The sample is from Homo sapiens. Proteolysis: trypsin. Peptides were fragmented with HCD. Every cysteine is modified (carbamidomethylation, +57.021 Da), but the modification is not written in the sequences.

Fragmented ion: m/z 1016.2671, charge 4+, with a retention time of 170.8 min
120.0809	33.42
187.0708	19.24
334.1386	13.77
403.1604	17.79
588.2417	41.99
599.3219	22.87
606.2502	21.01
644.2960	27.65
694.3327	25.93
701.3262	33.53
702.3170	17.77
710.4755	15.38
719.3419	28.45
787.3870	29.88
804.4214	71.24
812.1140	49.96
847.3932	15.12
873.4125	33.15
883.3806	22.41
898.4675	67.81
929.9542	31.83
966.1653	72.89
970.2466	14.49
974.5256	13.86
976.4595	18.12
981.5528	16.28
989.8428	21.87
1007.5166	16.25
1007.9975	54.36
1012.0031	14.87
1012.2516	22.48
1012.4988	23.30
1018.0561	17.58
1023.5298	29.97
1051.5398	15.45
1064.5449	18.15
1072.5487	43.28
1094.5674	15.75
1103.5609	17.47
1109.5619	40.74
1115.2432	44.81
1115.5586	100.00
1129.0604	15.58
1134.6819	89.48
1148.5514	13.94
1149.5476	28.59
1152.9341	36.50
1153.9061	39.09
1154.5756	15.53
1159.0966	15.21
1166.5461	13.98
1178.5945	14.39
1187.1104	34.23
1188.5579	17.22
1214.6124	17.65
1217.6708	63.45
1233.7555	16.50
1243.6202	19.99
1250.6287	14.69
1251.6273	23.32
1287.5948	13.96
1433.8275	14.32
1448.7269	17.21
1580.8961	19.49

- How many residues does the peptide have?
  The peptide has 39 residues.

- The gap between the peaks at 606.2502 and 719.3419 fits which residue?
  Peak-to-peak difference 113.0917; matches leucine or isoleucine (L/I), residue mass 113.0841.

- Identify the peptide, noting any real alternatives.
  EGFSGQIQFTAPLSDKVELGVIGDSVHM(ox)EGLPGSSTSIR
Reliability: very strong

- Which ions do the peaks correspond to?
  804.4214 (y8); 974.5256 (y10); 1103.5609 (y11); 1250.6287 (y12); 694.3327 (y13^2+); 787.3870 (y15^2+); 873.4125 (y17^2+); 929.9542 (y18^2+); 1007.9975 (y20^2+); 1064.5449 (y21^2+); 1129.0604 (y22^2+); 1178.5945 (y23^2+); 1448.7269 (y28^2+); 966.1653 (y28^3+); 989.8428 (y29^3+); 1023.5298 (y30^3+); 1072.5487 (y31^3+); 1115.2432 (y32^3+); 1152.9341 (y33^3+); 1214.6124 (y35^3+); 1243.6202 (y36^3+); 187.0708 (b2); 334.1386 (b3); 606.2502 (b6); 719.3419 (b7); 847.3932 (b8); 1166.5461 (b11); 1159.0966 (b22^2+); 403.1604 (b4-18); 588.2417 (b6-18); 701.3262 (b7-18); 702.3170 (b7-17); 976.4595 (b9-18); 1148.5514 (b11-18); 1012.0031 (parent-17^4+); 120.0809 (Imm-F); 1012.2516 (parent-17^4+ isotope); 1012.4988 (parent-17^4+ 2nd isotope)

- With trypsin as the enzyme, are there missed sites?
  1 (after K16).

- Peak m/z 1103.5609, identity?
  Peak at m/z 1103.5609, assigned y11: the last 11 residues (EGLPGSSTSIR), charge 1+.

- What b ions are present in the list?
  b2, b3, b6, b7, b8, b11 and b22.